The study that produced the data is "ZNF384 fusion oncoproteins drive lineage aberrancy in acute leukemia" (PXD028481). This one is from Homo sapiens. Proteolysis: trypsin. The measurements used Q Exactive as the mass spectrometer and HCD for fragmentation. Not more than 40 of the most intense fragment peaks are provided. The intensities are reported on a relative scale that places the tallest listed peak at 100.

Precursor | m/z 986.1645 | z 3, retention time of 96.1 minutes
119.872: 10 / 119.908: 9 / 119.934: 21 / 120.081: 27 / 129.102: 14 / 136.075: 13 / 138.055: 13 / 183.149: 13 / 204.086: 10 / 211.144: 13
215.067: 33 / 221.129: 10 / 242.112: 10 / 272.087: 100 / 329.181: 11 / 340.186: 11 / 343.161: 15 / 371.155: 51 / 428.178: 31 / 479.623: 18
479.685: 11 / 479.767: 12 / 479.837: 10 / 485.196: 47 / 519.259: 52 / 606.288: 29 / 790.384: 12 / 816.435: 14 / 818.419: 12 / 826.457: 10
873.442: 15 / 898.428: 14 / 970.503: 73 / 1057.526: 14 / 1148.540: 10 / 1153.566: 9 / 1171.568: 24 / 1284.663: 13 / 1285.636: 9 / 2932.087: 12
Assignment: (fo)-DAGVGGLTQAGFLSGELALNSPGPLSPSGMK
Certainty: tentative, 40%
Precursor neutral mass: 2955.472 Da
Fragment annotation:
immonium F 120.081
y1-H2O 129.102
internal-PL-CO 183.149
internal-PL 211.144
b2 215.067
internal-SPG 242.112
b3 272.087
internal-GGLT 329.181
a4 343.161
b4 371.155
b5 428.178
b6 485.196
y5 519.259
y6 606.288
y8 816.435
y9 873.442
b10 898.428
y10 970.503
y11 1057.526
y12-H2O 1153.566
y12 1171.568
y13 1284.663